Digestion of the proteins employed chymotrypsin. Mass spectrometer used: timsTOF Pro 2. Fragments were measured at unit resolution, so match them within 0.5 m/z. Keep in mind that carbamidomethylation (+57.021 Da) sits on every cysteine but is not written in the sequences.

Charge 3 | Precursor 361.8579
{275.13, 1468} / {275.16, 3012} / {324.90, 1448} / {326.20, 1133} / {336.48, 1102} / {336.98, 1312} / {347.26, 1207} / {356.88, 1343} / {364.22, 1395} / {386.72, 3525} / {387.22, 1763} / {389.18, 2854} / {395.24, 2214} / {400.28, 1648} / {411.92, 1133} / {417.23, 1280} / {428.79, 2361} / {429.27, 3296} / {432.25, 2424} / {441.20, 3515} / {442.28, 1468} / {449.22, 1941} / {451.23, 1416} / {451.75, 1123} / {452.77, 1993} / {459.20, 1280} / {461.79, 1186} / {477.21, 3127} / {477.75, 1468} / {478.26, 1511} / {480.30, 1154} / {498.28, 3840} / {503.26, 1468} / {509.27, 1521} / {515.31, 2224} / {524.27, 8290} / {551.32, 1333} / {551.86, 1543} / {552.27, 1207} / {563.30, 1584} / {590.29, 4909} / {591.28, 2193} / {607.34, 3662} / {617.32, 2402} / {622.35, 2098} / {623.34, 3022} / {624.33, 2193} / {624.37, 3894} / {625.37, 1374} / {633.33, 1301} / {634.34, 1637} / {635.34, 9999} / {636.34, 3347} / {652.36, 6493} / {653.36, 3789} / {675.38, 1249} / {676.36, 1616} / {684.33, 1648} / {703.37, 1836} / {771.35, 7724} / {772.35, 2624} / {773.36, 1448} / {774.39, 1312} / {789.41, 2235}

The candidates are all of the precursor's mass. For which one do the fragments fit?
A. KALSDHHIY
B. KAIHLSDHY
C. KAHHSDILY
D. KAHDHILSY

KALSDHHIY, labeled A. b and y ions matched: 12 for A, 7 for B, 7 for C and 4 for D.

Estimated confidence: 99%
Fragment annotation: 395.24 b7++; 400.28 b4; 432.25 y3; 451.75 b8++; 515.31 b5; 652.36 b6; 684.33 y5; 771.35 y6; 772.35 y6 13C; 789.41 b7